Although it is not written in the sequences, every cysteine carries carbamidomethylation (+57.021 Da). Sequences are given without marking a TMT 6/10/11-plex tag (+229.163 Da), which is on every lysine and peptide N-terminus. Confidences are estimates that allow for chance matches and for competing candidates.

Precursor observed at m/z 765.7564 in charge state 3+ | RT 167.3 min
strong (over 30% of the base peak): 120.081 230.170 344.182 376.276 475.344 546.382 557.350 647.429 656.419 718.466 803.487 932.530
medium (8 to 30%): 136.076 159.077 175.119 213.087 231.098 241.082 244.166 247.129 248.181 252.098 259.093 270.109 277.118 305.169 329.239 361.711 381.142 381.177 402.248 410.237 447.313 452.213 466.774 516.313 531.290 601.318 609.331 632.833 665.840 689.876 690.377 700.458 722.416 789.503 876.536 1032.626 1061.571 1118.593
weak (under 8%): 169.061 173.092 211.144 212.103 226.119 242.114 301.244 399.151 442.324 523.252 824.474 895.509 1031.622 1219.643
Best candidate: VLDVFEEGTEASAATAVK (prob. 99%)
Chemical formula: C96[13C]8H169N21[15N]2O34 | Error: +2.7 ppm | Share of listed intensity explained: 64% | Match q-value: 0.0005 | Source protein: Alpha-1-antichymotrypsin (SERPINA3, P01011) | Residues: 362-379 | Organism: Homo sapiens | Neutral mass: 2294.247 Da | Order taken from the database: E10-A11
Explained peaks:
ion	m/z
y1	376.276
y2	475.344
b4	656.419
b5	803.487
b6	932.530
tag ion	230.170
b3	557.350
y3	546.382
y4	647.429
immonium F	120.081
y5	718.466
b7	1061.571
b8	1118.593
b1	329.239
y11-NH3(2+)	609.331
int FE	277.118
y7	876.536
int EE	259.093
y6	789.503
int EE-H2O	241.082
int GT	159.077
int TE	231.098
int TE-H2O	213.087
y5-H2O	700.458
b2	442.324
b9	1219.643
int AT	173.092
a1	301.244

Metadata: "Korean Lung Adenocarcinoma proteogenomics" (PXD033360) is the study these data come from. The origin of the sample is Homo sapiens. The sample: material: lung tissue; clinical group: never-smoker lung adenocarcinoma without EGFR or ALK alteration; extract: tryptic peptides, high-pH reversed-phase fraction, global proteome; fraction: 10. Digest: trypsin. Spectra were acquired by HCD fragmentation; the instrument was Q Exactive.